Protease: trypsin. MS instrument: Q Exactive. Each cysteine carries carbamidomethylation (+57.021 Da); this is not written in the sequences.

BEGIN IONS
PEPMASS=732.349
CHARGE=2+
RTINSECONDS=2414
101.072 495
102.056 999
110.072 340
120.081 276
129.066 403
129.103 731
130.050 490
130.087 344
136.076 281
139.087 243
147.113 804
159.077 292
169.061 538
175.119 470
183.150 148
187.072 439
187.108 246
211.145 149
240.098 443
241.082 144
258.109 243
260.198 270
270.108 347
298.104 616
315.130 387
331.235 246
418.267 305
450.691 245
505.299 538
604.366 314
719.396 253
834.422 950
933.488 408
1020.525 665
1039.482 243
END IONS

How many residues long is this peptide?
14 residues.

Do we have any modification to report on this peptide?
No modifications to list.

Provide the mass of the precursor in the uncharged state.
Using (m/z − 1.00728) × 2, the mass is 1462.683 Da.

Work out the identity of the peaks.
{"y1 +K": 147.113, "y2 +L": 260.198, "y3 +A": 331.235, "y4 +S": 418.267, "y5 +S": 505.299, "y6 +V": 604.366, "y7 +D": 719.396, "y8 +D": 834.422, "y9 +V": 933.488, "y10 +S": 1020.525, "b2 +EG": 187.072, "y1-H2O": 129.103, "y1-NH3": 130.087, "b2-H2O": 169.061, "b3-H2O": 298.104, "a1": 102.056, "a2": 159.077, "internal SV": 187.108, "internal EQ-H2O": 240.098, "internal EQ": 258.109, "internal GEQ": 315.130, "immonium Q": 101.072}

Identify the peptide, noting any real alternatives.
* EGEQSVDDVSSALK	confident

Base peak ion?
Ion: a1. m/z: 102.056. Corresponds to the first residue (E), charge 1+, minus CO.

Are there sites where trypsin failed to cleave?
No missed sites.

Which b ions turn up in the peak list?
b2.

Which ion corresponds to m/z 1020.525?
The identity of the m/z 1020.525 peak is y10: the last 10 residues (SVDDVSSALK), charge 1+.